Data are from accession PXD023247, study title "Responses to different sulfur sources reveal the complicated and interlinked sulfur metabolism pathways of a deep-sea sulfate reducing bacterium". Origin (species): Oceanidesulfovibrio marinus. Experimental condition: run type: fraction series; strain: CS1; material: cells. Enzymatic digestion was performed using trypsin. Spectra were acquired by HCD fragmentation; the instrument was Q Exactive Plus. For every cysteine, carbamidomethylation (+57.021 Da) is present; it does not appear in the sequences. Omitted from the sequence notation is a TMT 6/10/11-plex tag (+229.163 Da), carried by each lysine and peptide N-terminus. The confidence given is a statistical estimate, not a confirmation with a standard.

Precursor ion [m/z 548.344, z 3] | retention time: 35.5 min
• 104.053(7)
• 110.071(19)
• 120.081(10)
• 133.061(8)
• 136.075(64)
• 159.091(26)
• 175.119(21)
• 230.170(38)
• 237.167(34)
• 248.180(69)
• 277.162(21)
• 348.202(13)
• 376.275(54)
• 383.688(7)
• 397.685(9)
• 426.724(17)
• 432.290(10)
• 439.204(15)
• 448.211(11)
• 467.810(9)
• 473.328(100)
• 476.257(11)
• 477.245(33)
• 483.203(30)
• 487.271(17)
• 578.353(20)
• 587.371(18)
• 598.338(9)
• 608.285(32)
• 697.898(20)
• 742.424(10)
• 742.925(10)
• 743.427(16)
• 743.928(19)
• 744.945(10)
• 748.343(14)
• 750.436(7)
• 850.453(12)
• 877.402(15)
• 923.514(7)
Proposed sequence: KYLAFADK
ID confidence: 0.90
Mods: only the fixed ones
Calculated monoisotopic mass: 1642.0063 Da
Intensity explained: 21%
Bond coverage: 3 of 7
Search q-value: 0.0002
Organism: Oceanidesulfovibrio marinus
Observed mass: 1642.010 Da
Peaks accounted for: 376.275: y1, 432.290: b3^2, 467.810: b4^2, 120.081: imm F, 136.075: imm Y, 230.170: intact tag